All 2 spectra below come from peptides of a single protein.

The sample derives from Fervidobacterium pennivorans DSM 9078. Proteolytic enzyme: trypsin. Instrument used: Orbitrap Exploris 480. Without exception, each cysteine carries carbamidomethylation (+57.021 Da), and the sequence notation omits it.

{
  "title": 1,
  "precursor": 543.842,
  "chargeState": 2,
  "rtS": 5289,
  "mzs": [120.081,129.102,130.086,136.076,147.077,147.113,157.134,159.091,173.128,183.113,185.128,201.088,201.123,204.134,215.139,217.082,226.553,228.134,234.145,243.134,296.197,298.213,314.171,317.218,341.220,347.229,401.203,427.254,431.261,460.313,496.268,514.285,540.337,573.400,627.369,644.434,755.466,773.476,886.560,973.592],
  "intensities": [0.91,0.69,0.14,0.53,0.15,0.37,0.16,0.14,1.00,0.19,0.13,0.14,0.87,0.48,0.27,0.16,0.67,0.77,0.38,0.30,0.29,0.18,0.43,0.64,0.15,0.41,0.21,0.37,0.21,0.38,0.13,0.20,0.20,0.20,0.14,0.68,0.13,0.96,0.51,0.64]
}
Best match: LSIEAILLSK
Chance of being right: 99%
Peak annotations: 173.128 -> a2, 773.476 -> y7, 201.123 -> b2, 129.102 -> y1-H2O, 644.434 -> y6, 973.592 -> y9, 886.560 -> y8, 314.171 -> internal IEA, 347.229 -> y3, 460.313 -> y4, 234.145 -> y2, 427.254 -> internal IEAI, 147.113 -> y1, 243.134 -> internal IE, 296.197 -> b3-H2O, 215.139 -> internal IE-CO, 401.203 -> internal SIEA, 514.285 -> b5, 573.400 -> y5, 183.113 -> b2-H2O, 298.213 -> internal AIL, 157.134 -> internal AI-CO, 201.088 -> internal EA, 130.086 -> y1-NH3, 627.369 -> b6, 755.466 -> y7-H2O, 185.128 -> internal AI

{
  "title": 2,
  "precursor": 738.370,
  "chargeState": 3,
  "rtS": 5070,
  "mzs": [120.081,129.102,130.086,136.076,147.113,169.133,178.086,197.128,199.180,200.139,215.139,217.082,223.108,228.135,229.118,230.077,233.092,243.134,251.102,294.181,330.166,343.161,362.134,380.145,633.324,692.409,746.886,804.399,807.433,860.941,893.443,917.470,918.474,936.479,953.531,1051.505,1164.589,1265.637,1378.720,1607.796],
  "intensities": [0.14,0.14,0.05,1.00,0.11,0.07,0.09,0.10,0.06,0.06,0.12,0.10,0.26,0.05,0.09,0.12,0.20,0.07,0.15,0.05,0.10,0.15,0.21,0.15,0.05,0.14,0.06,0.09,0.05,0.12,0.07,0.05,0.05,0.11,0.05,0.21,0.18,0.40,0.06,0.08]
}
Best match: YSEIIDNITLDEDIREFK
Chance of being right: 99%
Peak annotations: 136.076 -> imm. Y, 1265.637 -> y10, 223.108 -> a2, 362.134 -> b3-H2O, 1051.505 -> y8, 233.092 -> b2-H2O, 1164.589 -> y9, 343.161 -> internal IDN, 380.145 -> b3, 251.102 -> b2, 692.409 -> y5, 129.102 -> y1-H2O, 120.081 -> imm. F, 215.139 -> internal IT, 230.077 -> internal DN, 860.941 -> y14++, 936.479 -> y7, 147.113 -> y1, 217.082 -> internal SE, 197.128 -> internal IT-H2O, 330.166 -> internal SEI, 804.399 -> y13++, 229.118 -> internal ID, 1607.796 -> y13, 243.134 -> internal EI, 200.139 -> internal NI-CO, 746.886 -> y12++, 1378.720 -> y11, 294.181 -> y2, 633.324 -> y10++, 228.135 -> internal NI, 807.433 -> y6, 918.474 -> y7-H2O, 130.086 -> y1-NH3

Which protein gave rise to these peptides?
DUF4899 domain-containing protein (Ferpe_0066, H9U9N5).

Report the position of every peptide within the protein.
YSEIIDNITLDEDIREFK (42-59), LSIEAILLSK (222-231).

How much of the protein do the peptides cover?
Sequence coverage: 28/328 residues, 9%.